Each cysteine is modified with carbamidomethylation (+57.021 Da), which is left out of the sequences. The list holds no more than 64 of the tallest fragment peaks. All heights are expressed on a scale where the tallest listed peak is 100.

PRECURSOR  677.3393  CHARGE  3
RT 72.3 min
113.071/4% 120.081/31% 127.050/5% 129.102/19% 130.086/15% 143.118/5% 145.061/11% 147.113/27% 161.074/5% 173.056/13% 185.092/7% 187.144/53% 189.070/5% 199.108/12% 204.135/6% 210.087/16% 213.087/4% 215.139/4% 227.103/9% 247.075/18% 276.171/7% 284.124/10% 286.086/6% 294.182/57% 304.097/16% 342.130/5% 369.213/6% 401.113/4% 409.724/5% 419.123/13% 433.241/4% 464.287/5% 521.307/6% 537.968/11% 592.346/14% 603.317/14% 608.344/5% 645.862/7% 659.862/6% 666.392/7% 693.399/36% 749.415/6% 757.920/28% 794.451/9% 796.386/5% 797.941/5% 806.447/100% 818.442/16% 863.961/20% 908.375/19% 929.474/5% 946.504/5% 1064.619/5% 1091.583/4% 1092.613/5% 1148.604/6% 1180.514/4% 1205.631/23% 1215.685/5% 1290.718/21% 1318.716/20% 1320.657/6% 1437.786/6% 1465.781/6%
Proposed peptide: DGMDPEGLLRQPEAGGIFK
Certainty: 99%
PTMs: none | Chemical formula: C88H140N24O29S | Share of listed intensity explained: 67% | Bond coverage: 14 of 18 | Protein match: Regucalcin (RGN, Q15493) | Protein positions: 265-283 | Residues the ladder does not order: D1-G2, G7-L8, L9-R10, P12-E13
Peak labels: 120.081 is immonium F, 129.102 is y1-18, 130.086 is y1-17, 145.061 is a2, 147.113 is y1, 161.074 is int GM-28, 173.056 is b2, 185.092 is int DP-28, 189.070 is int GM, 199.108 is int PE-28, 204.135 is y3^2, 213.087 is int DP, 227.103 is int PE, 247.075 is int MD, 276.171 is y2-18, 284.124 is int PEG, 286.086 is b3-18, 294.182 is y2, 304.097 is b3, 342.130 is int DPE, 401.113 is b4-18, 409.724 is y8^2, 419.123 is b4, 464.287 is y4, 521.307 is y5, 592.346 is y6, 608.344 is y11^2, 666.392 is int PEGLLR, 693.399 is y13^2, 757.920 is y14^2, 797.941 is y15-17^2, 806.447 is y15^2, 818.442 is y8, 863.961 is y16^2, 929.474 is y17^2, 946.504 is y9, 1215.685 is y11

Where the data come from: organism=Homo sapiens. The sample: clinical group: histologically normal; time: adult; material: pancreas; extract: basic reversed-phase peptide fractionation; method: basic reversed-phase fractionation, LTQ Orbitrap Elite; fraction: 13. Enzymatic digestion was performed using trypsin. Fragmentation method: HCD.